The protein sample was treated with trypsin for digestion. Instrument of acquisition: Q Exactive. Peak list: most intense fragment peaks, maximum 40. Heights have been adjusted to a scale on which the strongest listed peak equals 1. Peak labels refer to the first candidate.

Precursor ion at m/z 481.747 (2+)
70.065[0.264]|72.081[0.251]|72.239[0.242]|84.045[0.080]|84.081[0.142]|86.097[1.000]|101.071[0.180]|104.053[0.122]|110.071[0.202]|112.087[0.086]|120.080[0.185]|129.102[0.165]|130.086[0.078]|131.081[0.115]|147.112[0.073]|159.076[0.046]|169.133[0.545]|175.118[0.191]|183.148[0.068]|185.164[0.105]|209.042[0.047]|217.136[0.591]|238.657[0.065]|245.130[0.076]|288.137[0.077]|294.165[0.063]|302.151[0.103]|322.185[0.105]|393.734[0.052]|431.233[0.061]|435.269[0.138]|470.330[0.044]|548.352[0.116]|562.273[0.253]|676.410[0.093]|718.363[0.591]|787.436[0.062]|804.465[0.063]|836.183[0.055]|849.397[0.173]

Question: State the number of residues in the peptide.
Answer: A total of 9 residues.

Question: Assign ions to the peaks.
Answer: y(1) = 175.118; y(4) = 431.233; y(5) = 562.273; y(7) = 718.363; y(8) = 849.397; b(2) = 245.130; b(3) = 302.151; a(2) = 217.136; MGV internal = 288.137; imm. V = 72.081; imm. Q-NH3 = 84.045; imm. L/I = 86.097; imm. Q = 101.071; imm. M = 104.053; imm. R-NH3 = 112.087

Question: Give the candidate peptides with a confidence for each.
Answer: IMGVMQAGR (99%)
Further peaks fit a co-eluting peptide: ASQQIIFR, 2+, precursor 481.77. Ions: b(2) = 159.076; y(2) = 322.185; y(3) = 435.269; y(4) = 548.352; y(5) = 676.410; y(6) = 804.465